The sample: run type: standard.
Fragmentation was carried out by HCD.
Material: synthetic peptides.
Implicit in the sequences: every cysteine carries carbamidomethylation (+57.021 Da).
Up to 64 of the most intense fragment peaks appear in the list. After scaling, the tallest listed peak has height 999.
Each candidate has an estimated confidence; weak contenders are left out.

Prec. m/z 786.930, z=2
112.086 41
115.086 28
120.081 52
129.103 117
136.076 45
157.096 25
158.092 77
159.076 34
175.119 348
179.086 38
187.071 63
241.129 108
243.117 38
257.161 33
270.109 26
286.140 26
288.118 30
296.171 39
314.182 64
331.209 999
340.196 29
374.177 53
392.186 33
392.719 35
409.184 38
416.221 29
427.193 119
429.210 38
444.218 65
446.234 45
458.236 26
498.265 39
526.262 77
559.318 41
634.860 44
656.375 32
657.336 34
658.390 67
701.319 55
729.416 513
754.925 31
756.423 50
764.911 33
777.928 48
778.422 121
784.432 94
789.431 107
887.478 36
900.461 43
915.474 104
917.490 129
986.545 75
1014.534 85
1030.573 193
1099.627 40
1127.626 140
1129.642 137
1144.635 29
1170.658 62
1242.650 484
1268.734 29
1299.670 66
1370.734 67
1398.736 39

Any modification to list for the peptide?
None to report.

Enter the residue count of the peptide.
Peptide length = 14 residues.

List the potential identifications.
DATRVLQMVLDGVR
Assignment confidence: 99%
Other candidates: none in contention

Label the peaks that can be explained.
{"331.209": "y3", "729.416": "y13++", "1242.650": "b11", "175.119": "y1", "1030.573": "y9", "1127.626": "b10", "1129.642": "y10", "917.490": "y8", "778.422": "parent-NH3++", "427.193": "b4-NH3", "129.103": "internal-GV-CO", "789.431": "y7", "915.474": "b8", "784.432": "b7", "1014.534": "b9", "158.092": "y1-NH3", "526.262": "b5-NH3", "986.545": "a9", "658.390": "y6", "1299.670": "b12", "444.218": "b4", "314.182": "y3-NH3", "187.071": "b2", "777.928": "parent-H2O++", "446.234": "y4", "634.860": "y11-NH3++", "900.461": "y8-NH3", "112.086": "immonium R-NH3", "559.318": "y5", "1099.627": "a10", "1398.736": "b13", "429.210": "y4-NH3", "887.478": "a8", "392.719": "b7++", "159.076": "a2", "257.161": "y2-NH3", "656.375": "b6", "288.118": "b3", "1268.734": "y11-NH3", "458.236": "b8++", "286.140": "internal-LDG", "270.109": "b3-H2O", "157.096": "internal-GV"}

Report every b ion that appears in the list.
b2, b3, b4, b6, b7, b8, b9, b10, b11, b12 and b13.

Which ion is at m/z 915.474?
mz=915.474; ion=b8; description=the first 8 residues (DATRVLQM), charge 1+

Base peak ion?
The m/z 331.209 peak is y3, meaning the last 3 residues (GVR), charge 1+.